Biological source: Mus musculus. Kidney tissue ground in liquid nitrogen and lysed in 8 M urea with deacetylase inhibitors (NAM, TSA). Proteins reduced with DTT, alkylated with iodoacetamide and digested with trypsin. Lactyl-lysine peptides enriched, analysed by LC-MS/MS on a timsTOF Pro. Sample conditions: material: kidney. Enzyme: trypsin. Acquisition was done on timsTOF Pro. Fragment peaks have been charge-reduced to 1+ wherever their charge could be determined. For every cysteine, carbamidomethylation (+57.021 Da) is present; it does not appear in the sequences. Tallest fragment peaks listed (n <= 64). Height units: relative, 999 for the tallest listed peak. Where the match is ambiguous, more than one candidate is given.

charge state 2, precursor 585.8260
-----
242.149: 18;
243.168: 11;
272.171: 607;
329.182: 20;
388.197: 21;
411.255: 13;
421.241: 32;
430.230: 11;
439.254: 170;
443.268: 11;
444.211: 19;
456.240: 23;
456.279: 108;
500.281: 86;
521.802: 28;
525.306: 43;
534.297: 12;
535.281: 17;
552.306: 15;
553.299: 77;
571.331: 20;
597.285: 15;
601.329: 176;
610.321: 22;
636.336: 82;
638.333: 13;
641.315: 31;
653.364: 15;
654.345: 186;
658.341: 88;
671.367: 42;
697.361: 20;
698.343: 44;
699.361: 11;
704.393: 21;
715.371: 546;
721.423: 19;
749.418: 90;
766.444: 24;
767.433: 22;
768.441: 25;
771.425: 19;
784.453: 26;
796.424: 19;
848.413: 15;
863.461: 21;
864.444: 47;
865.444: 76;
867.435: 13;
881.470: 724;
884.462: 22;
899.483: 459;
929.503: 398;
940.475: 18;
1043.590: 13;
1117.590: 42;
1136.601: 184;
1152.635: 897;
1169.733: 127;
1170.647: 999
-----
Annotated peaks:
- 272.171: y2 +PR
- 500.281: y4 +LD
- 601.329: y5 +T
- 715.371: y6 +N
- 929.503: y7 +K[+86.0368]
- 521.802: y8++ +L
- 242.149: b2 +QL
- 456.279: b3 +K[+86.0368]
- 671.367: b5 +NT
- 784.453: b6 +L
- 899.483: b7 +D
- 697.361: y6-H2O
- 698.343: y6-NH3
- 439.254: b3-NH3
- 553.299: b4-NH3
- 653.364: b5-H2O
- 654.345: b5-NH3
- 766.444: b6-H2O
- 767.433: b6-NH3
- 881.470: b7-H2O
- 1170.647: p
- 329.182: internal K[+86.0368]N
- 430.230: internal K[+86.0368]NT
- 444.211: internal NTLD
Interpretation: QLK[+86.0368]NTLDPR
Confidence in the match: 0.90
PTMs: hydroxyisobutyrylation on K3
Chemical formula: C50H87N15O17
Calculated mass: 1169.6404 Da
Precursor error: -2.6 ppm
Matched intensity: 69%
Bonds covered: 7 of 8
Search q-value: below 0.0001
Source protein: Probable D-lactate dehydrogenase, mitochondrial (Ldhd, Q7TNG8)
Location: 467-475
Order taken from the database: P8-R9